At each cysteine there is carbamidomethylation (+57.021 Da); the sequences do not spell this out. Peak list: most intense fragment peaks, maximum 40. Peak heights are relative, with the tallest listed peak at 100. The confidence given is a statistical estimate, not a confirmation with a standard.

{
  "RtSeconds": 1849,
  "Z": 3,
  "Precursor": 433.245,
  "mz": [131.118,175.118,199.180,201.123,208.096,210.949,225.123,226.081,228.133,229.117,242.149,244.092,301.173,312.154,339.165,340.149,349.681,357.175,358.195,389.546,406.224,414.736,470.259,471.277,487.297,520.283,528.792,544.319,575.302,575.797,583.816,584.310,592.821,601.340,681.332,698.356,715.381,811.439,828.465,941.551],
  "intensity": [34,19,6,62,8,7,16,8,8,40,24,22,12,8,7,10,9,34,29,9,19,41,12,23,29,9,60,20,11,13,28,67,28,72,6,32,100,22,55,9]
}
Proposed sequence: IQDILNGGPSKR - 0.99
Molecular formula: C55H96N18O18; Calculated monoisotopic mass: 1296.7150 Da; Matched intensity: 87%; Protein: Uridine-cytidine kinase 2 (UCK2, Q9BZX2); Position in protein: 225-236; Organism: Homo sapiens; Precursor neutral mass: 1296.713 Da
Fragment annotation:
y1: 175.118
internal DI-CO: 201.123
b2-NH3: 225.123
internal LN: 228.133
internal DI: 229.117
b2: 242.149
internal QD: 244.092
y6++: 301.173
b3-H2O: 339.165
b3-NH3: 340.149
y7-NH3++: 349.681
b3: 357.175
y7++: 358.195
y8-NH3++: 406.224
y8++: 414.736
b4: 470.259
y9++: 471.277
y4: 487.297
y10-NH3++: 520.283
y10++: 528.792
y5: 544.319
y11-H2O++: 583.816
y6-NH3: 584.310
y11++: 592.821
y6: 601.340
y7-NH3: 698.356
y7: 715.381
y8: 828.465
y9: 941.551

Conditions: Sample from Homo sapiens. The peptide ions were fragmented by HCD.